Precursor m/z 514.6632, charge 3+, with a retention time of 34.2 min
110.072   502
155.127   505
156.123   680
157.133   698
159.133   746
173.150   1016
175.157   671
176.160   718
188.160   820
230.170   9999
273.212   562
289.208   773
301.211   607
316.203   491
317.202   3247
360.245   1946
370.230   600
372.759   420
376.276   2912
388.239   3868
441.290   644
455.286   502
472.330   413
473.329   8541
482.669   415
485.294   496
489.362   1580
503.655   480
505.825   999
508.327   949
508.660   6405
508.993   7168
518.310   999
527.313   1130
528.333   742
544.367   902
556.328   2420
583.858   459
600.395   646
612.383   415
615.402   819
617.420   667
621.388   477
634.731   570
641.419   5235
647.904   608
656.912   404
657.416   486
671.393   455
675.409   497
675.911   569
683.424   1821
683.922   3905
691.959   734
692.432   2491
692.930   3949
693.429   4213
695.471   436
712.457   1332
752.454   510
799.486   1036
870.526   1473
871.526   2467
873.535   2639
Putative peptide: [TMT6plex]-ANK[TMT6plex]H[Oxidation]QIK[TMT6plex] (0.40); none of these (0.60)
Measured neutral mass: 1540.968 Da
Matched peaks:
whole tag 230.170
p-NH3(3+) 508.993
p-H2O(3+) 508.660
y1 376.276
y2 489.362
b5(2+) 527.313
b5-H2O(2+) 518.310
y3 617.420
y3-NH3 600.395
b1 301.211
a1 273.212
imm. H 110.072
y6(2+) 621.388
b6(2+) 583.858
y2-NH3 472.330

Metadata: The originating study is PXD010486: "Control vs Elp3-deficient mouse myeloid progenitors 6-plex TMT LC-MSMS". The sample was sourced from Mus musculus. The study asks how loss of the tRNA-modifying Elongator subunit Elp3 changes the proteome of mouse bone marrow myeloid progenitors. Three pooled control (Elp3fl/fl) and three Elp3-deficient (Elp3fl/fl vav-iCre) samples were labelled with TMT 6-plex, combined and analysed together. Sample details: material: bone marrow myeloid progenitor cells (Lineage- Sca1- Kit+); genotypes mixed: control (Elp3 floxed) and Elp3-deficient (Elp3 floxed vav-iCre), 3 each. Cleaved with trypsin. Instrument = Q Exactive.